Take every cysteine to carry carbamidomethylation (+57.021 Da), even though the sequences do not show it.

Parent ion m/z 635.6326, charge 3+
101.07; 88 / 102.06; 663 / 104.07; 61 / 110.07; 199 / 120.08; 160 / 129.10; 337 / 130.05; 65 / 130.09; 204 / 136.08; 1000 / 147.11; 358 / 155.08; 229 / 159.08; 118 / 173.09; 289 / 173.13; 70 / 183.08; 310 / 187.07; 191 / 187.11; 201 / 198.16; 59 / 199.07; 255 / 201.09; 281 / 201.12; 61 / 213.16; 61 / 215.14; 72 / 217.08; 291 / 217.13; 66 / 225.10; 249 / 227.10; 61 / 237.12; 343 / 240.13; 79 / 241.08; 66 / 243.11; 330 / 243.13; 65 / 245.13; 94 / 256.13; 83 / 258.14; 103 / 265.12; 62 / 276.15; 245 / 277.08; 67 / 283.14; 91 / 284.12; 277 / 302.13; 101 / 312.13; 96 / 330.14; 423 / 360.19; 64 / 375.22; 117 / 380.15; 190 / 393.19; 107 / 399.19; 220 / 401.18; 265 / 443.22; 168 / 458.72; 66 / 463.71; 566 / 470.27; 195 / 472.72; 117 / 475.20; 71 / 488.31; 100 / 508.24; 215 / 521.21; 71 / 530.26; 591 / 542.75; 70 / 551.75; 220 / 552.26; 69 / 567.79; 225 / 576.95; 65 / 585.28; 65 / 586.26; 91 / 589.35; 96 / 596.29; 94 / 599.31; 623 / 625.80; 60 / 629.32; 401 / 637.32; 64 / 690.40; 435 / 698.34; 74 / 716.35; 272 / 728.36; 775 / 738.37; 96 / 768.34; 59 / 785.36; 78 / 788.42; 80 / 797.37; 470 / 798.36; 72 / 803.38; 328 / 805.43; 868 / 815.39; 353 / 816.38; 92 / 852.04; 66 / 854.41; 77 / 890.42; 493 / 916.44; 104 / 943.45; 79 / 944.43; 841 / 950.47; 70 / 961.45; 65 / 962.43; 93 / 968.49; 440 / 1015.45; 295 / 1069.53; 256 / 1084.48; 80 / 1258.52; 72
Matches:
  RVDVEESEASSSVSISHS (99%)
Mods: none
Calculated monoisotopic mass: 1903.8759 Da
Mass error: +0.0 ppm
Share of listed intensity explained: 57%
Cleavages seen: 13 of 17
From protein: Lamin-B1 (LMNB1, P20700)
Organism: Homo sapiens
Fragment ions:
m/z 102.06: immonium E
m/z 110.07: immonium H
m/z 159.08: int. AS
m/z 173.09: int. EA-CO
m/z 173.13: int. SI-CO
m/z 183.08: int. EA-H2O
m/z 187.11: int. SV
m/z 199.07: int. ES-H2O
m/z 201.09: int. EA
m/z 201.12: int. SI
m/z 217.08: int. ES
m/z 225.10: y2-H2O
m/z 243.11: y2
m/z 312.13: y3-H2O
m/z 330.14: y3
m/z 393.19: y8-H2O^2
m/z 399.19: b7-H2O^2
m/z 443.22: y4
m/z 463.71: b8-H2O^2
m/z 470.27: b4
m/z 472.72: b8^2
m/z 508.24: b9^2
m/z 530.26: y5
m/z 542.75: b10-H2O^2
m/z 551.75: b10^2
m/z 586.26: b11-H2O^2
m/z 599.31: b5
m/z 629.32: y6
m/z 698.34: y7-H2O
m/z 716.35: y7
m/z 728.36: b6
m/z 785.36: y8-H2O
m/z 797.37: b7-H2O
m/z 798.36: b7-NH3
m/z 803.38: y8
m/z 815.39: b7
m/z 890.42: y9
m/z 916.44: a8
m/z 943.45: y10-H2O
m/z 944.43: b8
m/z 961.45: y10
m/z 1015.45: b9
m/z 1084.48: b10-H2O

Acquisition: Organism(s): Homo sapiens. Experimental condition: material: colorectal tissue, microdissected cells (FFPE); clinical group: cancer. Spectra were acquired by HCD fragmentation.